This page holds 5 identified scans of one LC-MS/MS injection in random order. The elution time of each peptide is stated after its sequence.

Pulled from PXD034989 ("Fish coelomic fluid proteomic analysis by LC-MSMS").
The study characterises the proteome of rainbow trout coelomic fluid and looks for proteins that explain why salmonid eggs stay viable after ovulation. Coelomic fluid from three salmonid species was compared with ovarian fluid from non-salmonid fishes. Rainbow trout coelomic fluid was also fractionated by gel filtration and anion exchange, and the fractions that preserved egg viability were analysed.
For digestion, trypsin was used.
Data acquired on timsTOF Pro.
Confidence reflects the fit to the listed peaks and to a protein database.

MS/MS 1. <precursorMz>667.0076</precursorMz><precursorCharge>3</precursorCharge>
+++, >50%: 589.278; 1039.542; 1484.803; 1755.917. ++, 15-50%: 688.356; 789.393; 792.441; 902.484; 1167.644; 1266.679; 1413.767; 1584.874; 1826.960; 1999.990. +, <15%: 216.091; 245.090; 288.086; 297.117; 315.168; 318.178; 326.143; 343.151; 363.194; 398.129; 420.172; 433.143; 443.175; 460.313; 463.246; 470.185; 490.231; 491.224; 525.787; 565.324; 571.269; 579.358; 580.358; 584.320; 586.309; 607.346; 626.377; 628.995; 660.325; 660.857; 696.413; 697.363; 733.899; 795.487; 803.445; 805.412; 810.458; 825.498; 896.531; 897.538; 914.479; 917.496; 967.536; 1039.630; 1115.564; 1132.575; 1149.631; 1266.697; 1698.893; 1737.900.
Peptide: DGAGDVAFVKHLTVPESEK (confidence 99%)
Interpreted peaks:
ion	m/z
y3	363.194
y5	589.278
y6	688.356
y7	789.393
y8	902.484
y9	1039.542
y10	1167.644
y10++	584.320
y11	1266.697
y12	1413.767
y13	1484.803
y14++	792.441
y15	1698.893
y16	1755.917
y17	1826.960
y5-H2O	571.269
y10-H2O	1149.631
y13-H2O++	733.899
y16-H2O	1737.900
b5-H2O	398.129
b14-NH3++	697.363
int(VAF)	318.178
int(PESE)	443.175
RT: 54.4 min

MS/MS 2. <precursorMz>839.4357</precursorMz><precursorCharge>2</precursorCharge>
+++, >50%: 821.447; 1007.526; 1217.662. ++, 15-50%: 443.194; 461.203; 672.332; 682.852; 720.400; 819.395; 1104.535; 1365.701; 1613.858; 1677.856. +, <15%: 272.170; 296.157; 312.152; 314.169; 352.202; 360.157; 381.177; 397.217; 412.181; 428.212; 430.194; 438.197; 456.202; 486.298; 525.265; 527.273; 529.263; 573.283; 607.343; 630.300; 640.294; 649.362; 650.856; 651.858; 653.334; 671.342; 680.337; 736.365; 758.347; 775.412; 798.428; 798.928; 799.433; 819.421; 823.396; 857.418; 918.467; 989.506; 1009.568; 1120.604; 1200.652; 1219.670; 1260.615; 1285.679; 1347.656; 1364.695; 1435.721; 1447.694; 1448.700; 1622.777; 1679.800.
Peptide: ELAM(+15.99)PLWTAYTLPR (confidence 99%)
Interpreted peaks:
ion	m/z
y2	272.170
y4	486.298
y5	649.362
y6	720.400
y7	821.447
y8	1007.526
y9	1120.604
y10	1217.662
y11	1364.695
y11++	682.852
y12	1435.721
b3	314.169
b4	461.203
b6	671.342
b7	857.418
y8-H2O	989.506
y11-CH4SO++	650.856
b3-H2O	296.157
b4-H2O	443.194
b6-CH4SO	607.343
b6-H2O	653.334
parent	1677.856
Further peaks fit a co-eluting peptide: EVTSGVDAVFFYTNK/2 at m/z 838.91, with y4 525.265, b6 573.283, y5 672.332, y6 819.395, y7 918.467, y9 1104.535, y11 1260.615, y12 1347.656, y13 1448.700
RT: 79.2 min

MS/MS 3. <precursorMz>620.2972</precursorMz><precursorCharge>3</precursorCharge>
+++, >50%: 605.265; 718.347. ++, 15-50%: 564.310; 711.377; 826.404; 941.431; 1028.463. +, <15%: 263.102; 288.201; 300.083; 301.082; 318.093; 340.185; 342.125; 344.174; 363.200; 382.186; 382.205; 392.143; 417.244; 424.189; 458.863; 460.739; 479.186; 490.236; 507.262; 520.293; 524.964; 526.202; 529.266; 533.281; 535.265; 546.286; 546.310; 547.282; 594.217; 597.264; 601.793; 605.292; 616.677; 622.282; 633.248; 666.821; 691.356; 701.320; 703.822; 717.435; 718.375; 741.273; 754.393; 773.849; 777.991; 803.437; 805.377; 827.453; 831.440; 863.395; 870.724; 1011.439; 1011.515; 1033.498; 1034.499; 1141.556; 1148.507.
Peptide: GRFEDIISDDFFEIR (confidence 90%)
Interpreted peaks:
ion	m/z
y2	288.201
y3	417.244
y4	564.310
y5	711.377
y6	826.404
y7	941.431
y8	1028.463
y9	1141.556
b4	490.236
b5	605.265
b6	718.347
b7	831.440
b9	1033.498
b10	1148.507
y4-NH3	547.282
y8-NH3	1011.439
b3-NH3	344.174
b6-NH3	701.320
a7	803.437
int(DF)	263.102
int(SDD-H2O)	300.083
int(SDD)	318.093
int(FED)	392.143
b9 isotope	1034.499
RT: 84.2 min

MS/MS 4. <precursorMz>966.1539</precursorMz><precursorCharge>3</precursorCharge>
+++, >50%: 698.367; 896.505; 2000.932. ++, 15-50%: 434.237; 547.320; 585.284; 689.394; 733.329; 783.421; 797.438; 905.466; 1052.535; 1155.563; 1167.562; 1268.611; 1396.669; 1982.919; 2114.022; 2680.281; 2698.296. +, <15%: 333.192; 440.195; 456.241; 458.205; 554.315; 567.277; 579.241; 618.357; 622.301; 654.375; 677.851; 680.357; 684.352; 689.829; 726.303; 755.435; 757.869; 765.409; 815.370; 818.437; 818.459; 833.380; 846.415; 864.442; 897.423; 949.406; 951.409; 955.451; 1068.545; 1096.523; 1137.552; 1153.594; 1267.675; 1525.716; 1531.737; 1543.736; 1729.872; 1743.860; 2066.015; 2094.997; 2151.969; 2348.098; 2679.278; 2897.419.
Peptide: VVPGSTLELPC(+57.02)LSFQTDFSEAAITWK (confidence 99%)
Interpreted peaks:
ion	m/z
y2	333.192
y3	434.237
y4	547.320
y5	618.357
y6	689.394
y7	818.437
y8	905.466
y9	1052.535
y10	1167.562
y11	1268.611
y12	1396.669
y13	1543.736
y15	1743.860
y17	2000.932
y18	2114.022
y24	2698.296
b7	654.375
b8	783.421
b9	896.505
b11	1153.594
b16	1729.872
y12-H2O++	689.829
y13-H2O	1525.716
y17-H2O	1982.919
y24-H2O	2680.281
b8-H2O	765.409
int(PGSTL)	456.241
int(PC(+57.02)LS)	458.205
int(PGSTLE)	585.284
int(PC(+57.02)LSFQ)	733.329
RT: 96.6 min

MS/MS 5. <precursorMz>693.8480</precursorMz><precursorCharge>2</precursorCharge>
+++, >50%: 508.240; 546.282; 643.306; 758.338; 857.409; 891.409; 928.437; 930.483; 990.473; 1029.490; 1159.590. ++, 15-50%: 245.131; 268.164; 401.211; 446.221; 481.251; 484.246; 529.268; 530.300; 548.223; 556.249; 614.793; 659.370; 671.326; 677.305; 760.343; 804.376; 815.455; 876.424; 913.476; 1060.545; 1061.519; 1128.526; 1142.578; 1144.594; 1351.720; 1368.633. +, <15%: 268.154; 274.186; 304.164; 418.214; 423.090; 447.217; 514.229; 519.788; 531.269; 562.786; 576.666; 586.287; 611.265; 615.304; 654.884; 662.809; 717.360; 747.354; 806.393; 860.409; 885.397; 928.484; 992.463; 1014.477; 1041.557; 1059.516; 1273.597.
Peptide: LMLTAVDGGQPER (confidence 90%)
Interpreted peaks:
ion	m/z
y2	304.164
y3	401.211
y4	529.268
y5	586.287
y6	643.306
y7	758.338
y8	857.409
y9	928.437
y10	1029.490
y11	1142.578
y12	1273.597
b2	245.131
b5	530.300
y11-H2O++	562.786
Further peaks fit a co-eluting peptide: LNVAVSGEEINSR/2 at m/z 694.36, with y6 747.354, y7 804.376, y8 891.409, y9 990.473, y10 1061.519
RT: 44.5 min